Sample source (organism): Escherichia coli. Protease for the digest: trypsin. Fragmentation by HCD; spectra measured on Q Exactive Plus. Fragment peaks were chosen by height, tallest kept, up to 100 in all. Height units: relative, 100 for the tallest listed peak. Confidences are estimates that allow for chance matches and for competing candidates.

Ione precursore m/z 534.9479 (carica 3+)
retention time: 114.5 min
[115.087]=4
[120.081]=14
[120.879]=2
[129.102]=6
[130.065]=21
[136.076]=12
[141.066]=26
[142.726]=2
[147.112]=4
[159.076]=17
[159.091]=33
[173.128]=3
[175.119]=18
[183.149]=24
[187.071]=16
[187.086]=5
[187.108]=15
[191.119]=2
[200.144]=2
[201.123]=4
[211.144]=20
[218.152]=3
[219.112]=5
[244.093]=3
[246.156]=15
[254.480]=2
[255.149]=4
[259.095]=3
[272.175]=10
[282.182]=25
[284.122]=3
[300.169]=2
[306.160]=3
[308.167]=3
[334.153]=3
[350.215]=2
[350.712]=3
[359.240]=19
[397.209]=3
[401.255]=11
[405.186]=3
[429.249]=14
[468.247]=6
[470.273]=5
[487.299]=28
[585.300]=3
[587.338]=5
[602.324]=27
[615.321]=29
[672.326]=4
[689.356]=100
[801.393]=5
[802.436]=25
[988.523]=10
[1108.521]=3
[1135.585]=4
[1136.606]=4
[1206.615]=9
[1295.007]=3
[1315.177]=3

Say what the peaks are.
immonium F = 120.081; a2 = 159.076; immonium W = 159.091; internal LS-CO = 173.128; y1 = 175.119; internal PL-CO = 183.149; b2 = 187.071; internal AF-CO = 191.119; internal LS = 201.123; internal PL = 211.144; internal AF = 219.112; internal DQ = 244.093; y2 = 246.156; internal WL-CO = 272.175; internal PLA = 282.182; b3 = 284.122; internal WL = 300.169; internal FW-CO = 306.160; internal FW = 334.153; y3 = 359.240; b4 = 397.209; internal PLAF = 429.249; b5 = 468.247; y4-NH3 = 470.273; y4 = 487.299; y5-NH3 = 585.300; y5 = 602.324; b6 = 615.321; y6-NH3 = 672.326; y6 = 689.356; b7 = 801.393; y7 = 802.436; y8 = 988.523; y9 = 1135.585; y10 = 1206.615

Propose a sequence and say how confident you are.
ADPLAFWLSDQLAR (99%)

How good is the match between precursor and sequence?
The error is +1.0 ppm relative to the theoretical m/z of 534.9473.

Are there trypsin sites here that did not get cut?
Missed cleavages: none.

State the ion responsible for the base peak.
m/z 689.356: y6, the last 6 residues (SDQLAR), charge 1+.

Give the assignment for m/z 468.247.
The ion observed at m/z 468.247 is b5. It represents the first 5 residues (ADPLA), charge 1+.